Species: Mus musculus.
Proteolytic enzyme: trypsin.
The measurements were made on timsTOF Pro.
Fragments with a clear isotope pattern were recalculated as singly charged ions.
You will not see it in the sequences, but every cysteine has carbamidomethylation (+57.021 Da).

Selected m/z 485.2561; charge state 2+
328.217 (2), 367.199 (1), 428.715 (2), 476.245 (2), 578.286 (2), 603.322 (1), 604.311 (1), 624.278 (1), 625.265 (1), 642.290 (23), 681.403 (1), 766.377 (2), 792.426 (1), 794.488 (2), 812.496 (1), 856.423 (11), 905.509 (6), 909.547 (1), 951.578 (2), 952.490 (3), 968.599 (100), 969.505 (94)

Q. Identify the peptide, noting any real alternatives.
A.
  LK[hydroxyisobutyryl]QM[Oxidation]YGK, very likely

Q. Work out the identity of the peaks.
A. y3 367.20; y5 642.29; y6 856.42; y6(2+) 428.72; b2 328.22; b4 603.32; b5 766.38; y5-NH3 625.27; y6-CH4SO 792.43; prec-H2O(2+) 476.25; prec 969.51

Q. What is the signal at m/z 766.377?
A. Ion: b5. m/z: 766.377. Corresponds to the first 5 residues (LKQMY), charge 1+.